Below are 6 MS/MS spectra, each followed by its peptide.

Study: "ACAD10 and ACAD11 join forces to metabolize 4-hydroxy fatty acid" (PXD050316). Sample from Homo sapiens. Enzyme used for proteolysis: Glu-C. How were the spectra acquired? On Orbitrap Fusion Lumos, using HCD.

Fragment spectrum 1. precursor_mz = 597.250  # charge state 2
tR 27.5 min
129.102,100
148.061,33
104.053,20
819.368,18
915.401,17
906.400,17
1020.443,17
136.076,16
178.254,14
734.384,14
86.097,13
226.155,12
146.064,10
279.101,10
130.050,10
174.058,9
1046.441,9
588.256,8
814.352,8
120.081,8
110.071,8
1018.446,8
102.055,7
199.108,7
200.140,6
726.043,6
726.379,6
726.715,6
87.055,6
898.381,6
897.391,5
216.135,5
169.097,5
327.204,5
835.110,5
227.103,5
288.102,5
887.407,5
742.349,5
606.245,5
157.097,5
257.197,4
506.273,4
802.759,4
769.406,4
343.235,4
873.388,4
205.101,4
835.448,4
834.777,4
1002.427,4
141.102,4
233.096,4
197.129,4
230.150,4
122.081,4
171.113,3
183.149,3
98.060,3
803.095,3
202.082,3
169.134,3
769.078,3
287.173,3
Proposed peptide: (+42.01)-MNSGRPETME
Assignment confidence: 0.99
Lower-ranked matches: none
Mods: acetylation on the N-terminus; Protein's organism: Homo sapiens; Precursor neutral mass: 1192.485 Da; Order taken from the database: G4-R5, P6-E7
Peaks accounted for:
87.06  Imm-N
102.06  Imm-E
104.05  Imm-M
130.05  y1-H2O
146.06  a1
148.06  y1
174.06  b1
279.10  y2
288.10  b2
588.26  b5
606.25  y5
814.35  b7
819.37  y7
887.41  a8
897.39  b8-H2O
898.38  b8-NH3
906.40  y8
915.40  b8
1002.43  y9-H2O
1018.45  a9
1020.44  y9
1046.44  b9

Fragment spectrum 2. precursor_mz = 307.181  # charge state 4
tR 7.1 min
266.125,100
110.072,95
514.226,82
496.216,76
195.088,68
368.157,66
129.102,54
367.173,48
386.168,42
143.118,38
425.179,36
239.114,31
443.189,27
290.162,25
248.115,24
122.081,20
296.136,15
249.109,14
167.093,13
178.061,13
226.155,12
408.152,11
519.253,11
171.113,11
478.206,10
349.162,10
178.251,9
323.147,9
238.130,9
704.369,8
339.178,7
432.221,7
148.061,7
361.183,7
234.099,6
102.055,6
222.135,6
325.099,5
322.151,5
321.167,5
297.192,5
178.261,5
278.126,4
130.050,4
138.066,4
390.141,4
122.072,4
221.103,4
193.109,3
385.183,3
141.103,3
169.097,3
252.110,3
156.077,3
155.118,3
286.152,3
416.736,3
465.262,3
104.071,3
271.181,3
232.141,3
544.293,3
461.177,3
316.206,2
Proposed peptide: PKAPKGKSAGRE
Assignment confidence: 0.90
Lower-ranked matches: none
Mods: none; Protein's organism: Homo sapiens; Precursor neutral mass: 1224.695 Da; Order taken from the database: P1-K2, G6-K7, G10-R11
Peaks accounted for:
102.06  Imm-E
130.05  y1-H2O
148.06  y1
226.16  b2
286.15  y2-H2O
297.19  b3
361.18  y3
416.74  y8++
432.22  y4
465.26  y9++
519.25  y5
704.37  y7

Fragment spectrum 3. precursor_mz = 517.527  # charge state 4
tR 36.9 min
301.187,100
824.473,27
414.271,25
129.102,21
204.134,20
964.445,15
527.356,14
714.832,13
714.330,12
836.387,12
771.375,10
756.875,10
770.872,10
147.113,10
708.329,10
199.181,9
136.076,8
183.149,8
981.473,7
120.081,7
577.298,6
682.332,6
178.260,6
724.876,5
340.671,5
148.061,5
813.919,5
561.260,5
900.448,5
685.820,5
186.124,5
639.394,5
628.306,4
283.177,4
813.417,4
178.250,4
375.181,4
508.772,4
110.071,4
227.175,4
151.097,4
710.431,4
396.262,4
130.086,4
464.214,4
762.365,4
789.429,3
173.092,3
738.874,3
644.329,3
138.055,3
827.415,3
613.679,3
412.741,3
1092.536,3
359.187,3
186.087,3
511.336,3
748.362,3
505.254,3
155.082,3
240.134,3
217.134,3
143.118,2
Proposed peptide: AM(+15.99)RWFQQKYDGIILPGK
Assignment confidence: 0.95
Lower-ranked matches: none
Mods: oxidation on M2; Protein's organism: Homo sapiens; Precursor neutral mass: 2066.079 Da; Order taken from the database: A1-R3
Peaks accounted for:
120.08  Imm-F
129.10  y1-H2O
130.09  y1-NH3
136.08  Imm-Y
147.11  y1
151.10  y3++
155.08  b2-CH4SO
186.12  y2-H2O
199.18  II-CO internal
204.13  y2
227.18  II internal
283.18  y3-H2O
301.19  y3
375.18  b3
396.26  y4-H2O
414.27  y4
464.21  KYDG internal
527.36  y5
561.26  b4
628.31  b9++
644.33  b5-CH4SO
685.82  b10++
708.33  b5
714.33  b11++
714.83  b11++ iso1
762.37  b12-NH3++
770.87  b12++
771.38  b12++ iso1
827.42  b13++
836.39  b6
900.45  b7-CH4SO
964.45  b7
1092.54  b8

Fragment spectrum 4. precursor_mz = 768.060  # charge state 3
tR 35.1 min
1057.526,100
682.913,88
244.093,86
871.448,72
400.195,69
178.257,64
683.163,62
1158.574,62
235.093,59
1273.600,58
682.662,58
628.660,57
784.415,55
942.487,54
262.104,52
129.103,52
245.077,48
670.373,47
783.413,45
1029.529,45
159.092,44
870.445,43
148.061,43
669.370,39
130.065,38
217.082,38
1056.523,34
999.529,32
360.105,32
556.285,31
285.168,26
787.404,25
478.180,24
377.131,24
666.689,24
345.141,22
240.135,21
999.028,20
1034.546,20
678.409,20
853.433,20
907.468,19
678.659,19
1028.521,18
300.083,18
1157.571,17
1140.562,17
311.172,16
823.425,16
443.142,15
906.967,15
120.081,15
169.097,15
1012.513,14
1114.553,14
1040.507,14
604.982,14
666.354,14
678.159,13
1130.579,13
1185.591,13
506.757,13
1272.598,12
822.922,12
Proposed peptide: KSDGPFRDSDNKILPAAALASE
Assignment confidence: 0.90
Lower-ranked matches: none
Mods: none; Protein's organism: Homo sapiens; Precursor neutral mass: 2301.158 Da; Order taken from the database: K1-L14, P15-A16
Peaks accounted for:
120.08  Imm-F
148.06  y1
217.08  y2-H2O
235.09  y2
787.40  b14++
871.45  b16++
906.97  b17++
907.47  b17++ iso1
942.49  b18++
999.03  b19++
999.53  b19++ iso1
1034.55  b20++

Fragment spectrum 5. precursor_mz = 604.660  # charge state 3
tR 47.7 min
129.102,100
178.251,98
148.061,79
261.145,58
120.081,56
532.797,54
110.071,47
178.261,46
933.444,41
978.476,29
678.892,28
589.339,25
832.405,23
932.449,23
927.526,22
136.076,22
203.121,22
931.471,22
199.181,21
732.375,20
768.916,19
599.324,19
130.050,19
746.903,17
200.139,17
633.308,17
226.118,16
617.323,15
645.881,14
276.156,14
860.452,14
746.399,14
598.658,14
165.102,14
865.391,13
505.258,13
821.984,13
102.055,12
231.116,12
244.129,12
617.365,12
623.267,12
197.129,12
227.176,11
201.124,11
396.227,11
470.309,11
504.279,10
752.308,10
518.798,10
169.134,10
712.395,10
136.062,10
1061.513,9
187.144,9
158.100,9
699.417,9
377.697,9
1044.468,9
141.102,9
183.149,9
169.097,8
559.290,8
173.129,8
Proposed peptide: RSILTQIDHILMDKE
Assignment confidence: 0.99
Lower-ranked matches: none
Mods: none; Protein's organism: Homo sapiens; Precursor neutral mass: 1810.958 Da; Order taken from the database: R1-L4, T5-Q6, I7-D8, M12-D13
Peaks accounted for:
102.06  Imm-E
110.07  Imm-H
130.05  y1-H2O
148.06  y1
276.16  y2
470.31  b4
532.80  b9++
589.34  b10++
598.66  prec-H2O+++
645.88  b11++
699.42  b6
768.92  b13++
927.53  b8

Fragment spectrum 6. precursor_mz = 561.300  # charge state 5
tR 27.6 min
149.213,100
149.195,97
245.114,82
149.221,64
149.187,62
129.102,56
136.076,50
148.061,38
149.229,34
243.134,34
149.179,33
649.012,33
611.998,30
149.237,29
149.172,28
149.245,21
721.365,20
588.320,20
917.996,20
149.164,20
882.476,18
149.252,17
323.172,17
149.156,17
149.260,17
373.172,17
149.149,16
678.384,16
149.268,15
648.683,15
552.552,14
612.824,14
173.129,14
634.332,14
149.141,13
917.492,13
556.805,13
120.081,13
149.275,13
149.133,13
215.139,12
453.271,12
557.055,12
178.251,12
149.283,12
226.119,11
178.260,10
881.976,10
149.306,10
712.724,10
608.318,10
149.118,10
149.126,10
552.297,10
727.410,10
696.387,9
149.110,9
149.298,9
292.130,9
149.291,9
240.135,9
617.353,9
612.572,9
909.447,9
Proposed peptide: LEIPPQYQAGGSGIHRPVAKKAMPGAE
Assignment confidence: 0.90
Lower-ranked matches: none
Mods: none; Protein's organism: Homo sapiens; Precursor neutral mass: 2801.464 Da; Order taken from the database: L1-E2, I3-P4, P5-Q6, Y7-Q8, G10-I14, H15-M23, P24-A26
Peaks accounted for:
136.08  Imm-Y
148.06  y1
215.14  a2
243.13  b2
373.17  y4
453.27  b4
588.32  y18+++
612.00  y19+++
678.38  b6
696.39  y13++
881.98  y18++
882.48  y18++ iso1
917.49  y19++
918.00  y19++ iso1